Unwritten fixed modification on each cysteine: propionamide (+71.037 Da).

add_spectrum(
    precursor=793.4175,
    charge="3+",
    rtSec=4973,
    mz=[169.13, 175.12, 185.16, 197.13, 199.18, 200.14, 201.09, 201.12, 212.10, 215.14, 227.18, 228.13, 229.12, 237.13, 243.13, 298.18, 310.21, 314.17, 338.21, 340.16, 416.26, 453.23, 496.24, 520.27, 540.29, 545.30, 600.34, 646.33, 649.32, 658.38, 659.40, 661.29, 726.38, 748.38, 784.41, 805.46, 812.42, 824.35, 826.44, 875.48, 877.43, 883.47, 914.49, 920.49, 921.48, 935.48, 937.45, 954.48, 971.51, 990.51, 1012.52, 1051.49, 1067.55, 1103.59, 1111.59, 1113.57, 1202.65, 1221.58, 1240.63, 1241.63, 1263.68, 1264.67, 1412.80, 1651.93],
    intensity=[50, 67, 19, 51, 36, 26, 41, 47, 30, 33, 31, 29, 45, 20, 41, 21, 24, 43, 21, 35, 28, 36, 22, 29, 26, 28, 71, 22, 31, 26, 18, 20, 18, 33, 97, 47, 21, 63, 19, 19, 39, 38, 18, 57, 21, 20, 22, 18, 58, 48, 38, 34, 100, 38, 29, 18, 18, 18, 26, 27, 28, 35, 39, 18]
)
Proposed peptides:
#1 (-17.03)-QLIDSSPNQPLVILEVESGASAK (confidence 99%)
Modifications: cyclisation to pyroglutamate on the N-terminus; Formula: C104H172N26O37; Calculated mass: 2377.2377 Da; Error: -2.9 ppm; Bond coverage: 11 of 22; Order taken from the database: Q1-I3, S5-Q9, S18-K23
Fragment matches:
  197.13 a_2
  200.14 y_2-18
  201.12 y_2-17
  310.21 a_3
  338.21 b_3
  340.16 int. PNQ
  453.23 b_4
  520.27 y_6
  649.32 y_7
  658.38 y_13^2
  748.38 y_8
  877.43 y_9
  990.51 y_10
  1012.52 y_20-17^2
  1103.59 y_11
  1202.65 y_12
  1412.80 y_14

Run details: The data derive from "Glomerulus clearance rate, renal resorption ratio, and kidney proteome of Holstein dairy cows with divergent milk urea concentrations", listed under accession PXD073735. Source species: Bos taurus. The sample: strain: German Holstein; material: kidney cortex and medulla; medium: total mixed ration, 15% crude protein. Proteins were digested with trypsin. Acquisition instrument: Q Exactive HF.